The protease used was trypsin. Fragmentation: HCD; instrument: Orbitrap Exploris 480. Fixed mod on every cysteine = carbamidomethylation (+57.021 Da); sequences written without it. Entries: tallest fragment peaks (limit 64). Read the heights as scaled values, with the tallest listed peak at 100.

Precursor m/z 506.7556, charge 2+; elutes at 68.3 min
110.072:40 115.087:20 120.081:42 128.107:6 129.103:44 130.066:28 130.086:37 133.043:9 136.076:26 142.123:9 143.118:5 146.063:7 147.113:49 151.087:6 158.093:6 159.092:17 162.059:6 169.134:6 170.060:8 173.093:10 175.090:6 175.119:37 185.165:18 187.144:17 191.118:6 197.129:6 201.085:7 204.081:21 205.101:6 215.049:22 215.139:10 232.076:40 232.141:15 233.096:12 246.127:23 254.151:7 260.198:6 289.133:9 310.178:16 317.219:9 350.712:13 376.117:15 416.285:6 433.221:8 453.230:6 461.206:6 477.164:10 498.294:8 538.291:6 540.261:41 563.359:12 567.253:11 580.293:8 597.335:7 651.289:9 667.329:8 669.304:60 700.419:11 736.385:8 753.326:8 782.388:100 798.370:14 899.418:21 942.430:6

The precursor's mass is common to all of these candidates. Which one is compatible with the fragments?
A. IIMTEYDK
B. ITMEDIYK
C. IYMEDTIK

The peptide is ITMEDIYK (B). The b and y ion matches total 2 for A, 7 for B and 4 for C.

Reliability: 99%
Annotation: {"129.103": "y1-H2O", "130.086": "y1-NH3", "136.076": "immonium Y", "147.113": "y1", "187.144": "a2", "197.129": "b2-H2O", "215.139": "b2", "310.178": "y2", "538.291": "y4", "667.329": "y5", "798.370": "y6", "899.418": "y7"}
Probably mixed in: ACLESFMR (2+, m/z 507.23): y1 175.119, b2 232.076, y3 453.230, y4 540.261, y5 669.304, y6 782.388